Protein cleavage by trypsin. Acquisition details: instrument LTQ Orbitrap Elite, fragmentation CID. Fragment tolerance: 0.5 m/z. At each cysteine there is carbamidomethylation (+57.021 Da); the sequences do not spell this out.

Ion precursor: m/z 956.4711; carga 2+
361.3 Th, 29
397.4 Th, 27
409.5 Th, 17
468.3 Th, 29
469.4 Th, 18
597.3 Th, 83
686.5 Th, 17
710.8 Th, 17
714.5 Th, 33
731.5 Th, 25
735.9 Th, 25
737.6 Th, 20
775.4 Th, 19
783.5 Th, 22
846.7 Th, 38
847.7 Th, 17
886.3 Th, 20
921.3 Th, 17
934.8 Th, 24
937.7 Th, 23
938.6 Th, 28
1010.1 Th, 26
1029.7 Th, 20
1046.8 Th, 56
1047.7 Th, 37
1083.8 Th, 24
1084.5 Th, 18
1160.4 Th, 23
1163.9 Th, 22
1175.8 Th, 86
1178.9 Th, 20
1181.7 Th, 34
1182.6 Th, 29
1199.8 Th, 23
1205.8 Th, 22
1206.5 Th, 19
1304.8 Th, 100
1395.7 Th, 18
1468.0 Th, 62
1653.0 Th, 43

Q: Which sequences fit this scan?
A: MKNAYEESLDQLETLK
ID confidence: 0.99
Close rivals: -

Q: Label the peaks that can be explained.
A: 361.3 y3; 731.5 y6; 846.7 y7; 1046.8 y9; 1175.8 y10; 1304.8 y11; 1468.0 y12; 1653.0 y14; 737.6 b6; 1181.7 b10; 714.5 y6-NH3; 1029.7 y9-NH3; 847.7 y7 isotope; 1047.7 y9 isotope; 1182.6 b10 isotope

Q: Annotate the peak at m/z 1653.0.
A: You are looking at y14 at m/z 1653.0, which corresponds to the last 14 residues (NAYEESLDQLETLK), charge 1+.

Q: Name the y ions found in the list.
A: y3, y6, y7, y9, y10, y11, y12 and y14.

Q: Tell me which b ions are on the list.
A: b6 and b10.

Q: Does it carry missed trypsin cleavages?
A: Yes; the enzyme missed 1, after K2.